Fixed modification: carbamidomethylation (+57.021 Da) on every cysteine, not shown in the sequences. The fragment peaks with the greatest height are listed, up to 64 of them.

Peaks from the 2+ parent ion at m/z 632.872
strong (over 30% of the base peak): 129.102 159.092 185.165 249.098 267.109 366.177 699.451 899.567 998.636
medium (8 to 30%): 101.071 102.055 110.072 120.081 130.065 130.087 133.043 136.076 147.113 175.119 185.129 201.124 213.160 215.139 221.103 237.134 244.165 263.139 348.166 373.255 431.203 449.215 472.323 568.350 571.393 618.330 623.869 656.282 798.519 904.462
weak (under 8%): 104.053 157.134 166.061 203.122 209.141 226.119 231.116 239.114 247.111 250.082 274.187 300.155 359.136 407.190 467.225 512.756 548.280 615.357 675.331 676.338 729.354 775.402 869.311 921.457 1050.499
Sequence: EHVTVQVVVVR (99%)
Modifications: none
Elemental formula: C56H97N17O16
Calculated monoisotopic mass: 1263.7299 Da
Intensity explained: 60%
Bonds covered: 10 of 10
Protein's organism: Homo sapiens
Marked peaks:
mz,ion
175.12,y1
274.19,y2
373.26,y3
472.32,y4
571.39,y5
699.45,y6
798.52,y7
899.57,y8
998.64,y9
568.35,y10 2+
267.11,b2
366.18,b3
467.23,b4
249.10,b2-H2O
348.17,b3-H2O
449.22,b4-H2O
548.28,b5-H2O
676.34,b6-H2O
775.40,b7-H2O
102.06,a1
239.11,a2
623.87,prec-H2O 2+
201.12,internal VT
209.14,internal HV-CO
237.13,internal HV
101.07,immonium Q
110.07,immonium H

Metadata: Material from Homo sapiens was analysed. Sample details: material: peripheral blood mononuclear cell nuclear extract; treatment: none (nuclear proteome); extract: nuclear extract, FASP digest; method: label-free, SAX fractionation; fraction: SAX pH 8. The peptide ions were fragmented by HCD.